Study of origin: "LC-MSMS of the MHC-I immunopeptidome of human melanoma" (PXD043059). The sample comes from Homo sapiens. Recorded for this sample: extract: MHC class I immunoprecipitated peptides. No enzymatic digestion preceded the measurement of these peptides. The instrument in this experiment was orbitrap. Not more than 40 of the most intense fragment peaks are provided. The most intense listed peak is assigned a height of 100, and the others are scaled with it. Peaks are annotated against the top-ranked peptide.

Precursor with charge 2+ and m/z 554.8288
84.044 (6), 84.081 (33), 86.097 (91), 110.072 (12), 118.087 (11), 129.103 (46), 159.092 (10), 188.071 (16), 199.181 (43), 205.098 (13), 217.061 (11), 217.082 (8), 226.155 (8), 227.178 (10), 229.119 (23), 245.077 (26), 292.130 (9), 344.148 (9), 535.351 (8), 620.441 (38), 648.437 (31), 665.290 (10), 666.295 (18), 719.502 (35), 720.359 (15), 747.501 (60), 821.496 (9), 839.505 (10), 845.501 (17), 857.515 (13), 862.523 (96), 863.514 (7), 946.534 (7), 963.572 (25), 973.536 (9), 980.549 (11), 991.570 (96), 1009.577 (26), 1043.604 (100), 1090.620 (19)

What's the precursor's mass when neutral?
It is 1107.643 Da, since (m/z − 1.00728) × 2 gives that value.

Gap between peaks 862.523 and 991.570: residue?
Taking the difference yields 129.047, in agreement with glutamate (E), residue mass 129.043.

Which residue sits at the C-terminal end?
V, that is, valine.

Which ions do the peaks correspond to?
  84.044 imm(E-H2O)
  84.081 imm(K-NH3)
  86.097 imm(L/I)
  110.072 imm(H)
  118.087 y1
  217.082 int(DE-CO)
  229.119 y2-H2O
  245.077 int(DE)
  344.148 y3-H2O
  535.351 b4
  620.441 a5
  648.437 b5
  719.502 a6
  747.501 b6
  845.501 b7-NH3
  862.523 b7
  963.572 a8
  980.549 y8
  991.570 b8

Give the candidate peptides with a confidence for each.
KLRHIVDEV (prob. 99%)

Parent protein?
116 kDa U5 small nuclear ribonucleoprotein component (EFTUD2, Q15029), residues 277 to 285.